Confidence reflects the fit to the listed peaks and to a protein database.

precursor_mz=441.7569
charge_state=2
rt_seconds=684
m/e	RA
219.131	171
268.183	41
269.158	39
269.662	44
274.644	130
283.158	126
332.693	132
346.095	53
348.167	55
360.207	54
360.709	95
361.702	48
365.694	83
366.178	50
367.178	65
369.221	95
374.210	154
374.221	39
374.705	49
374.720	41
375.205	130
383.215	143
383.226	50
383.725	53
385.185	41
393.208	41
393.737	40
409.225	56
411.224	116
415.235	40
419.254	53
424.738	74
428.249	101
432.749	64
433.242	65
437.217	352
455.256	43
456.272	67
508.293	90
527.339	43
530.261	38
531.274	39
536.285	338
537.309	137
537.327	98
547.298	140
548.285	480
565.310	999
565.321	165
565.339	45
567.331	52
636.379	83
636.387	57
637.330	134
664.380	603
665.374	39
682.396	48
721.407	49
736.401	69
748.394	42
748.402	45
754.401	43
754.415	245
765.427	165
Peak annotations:
* 219.131 = y2 +TV
* 455.256 = y4 +HV
* 754.415 = y7 +GLE
* 428.249 = b4
* 565.310 = b5 +H
* 283.158 = b5 2+
* 664.380 = b6 +V
* 332.693 = b6 2+
* 765.427 = b7 +T
* 383.215 = b7 2+
* 736.401 = y7-H2O
* 411.224 = b4-NH3
* 547.298 = b5-H2O
* 548.285 = b5-NH3
* 274.644 = b5-NH3 2+
* 748.402 = b7-NH3
* 374.210 = b7-H2O 2+
* 374.705 = b7-NH3 2+
* 636.379 = a6
* 432.749 = prec-H2O 2+
* 433.242 = prec-NH3 2+
* 348.167 = internal EHV-H2O
* 366.178 = internal EHV
* 437.217 = internal GLEH
Rank 1: KGLEHVTV [firm]
Calculated mass: 881.4971 Da
Precursor error: +2.5 ppm
Bonds covered: 5 of 7
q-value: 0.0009
From protein: Transcription and mRNA export factor ENY2 (Eny2, Q9JIX0)
Residues: 57-64
Organism: Mus musculus
Residues whose order the peaks leave open: G2-E4

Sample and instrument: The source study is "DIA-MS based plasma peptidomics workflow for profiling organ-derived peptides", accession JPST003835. The origin of the sample is Mus musculus. The sample: material: plasma; extract: endogenous peptide extract. These are peptides measured without any protease digest. Data were collected on timsTOF HT.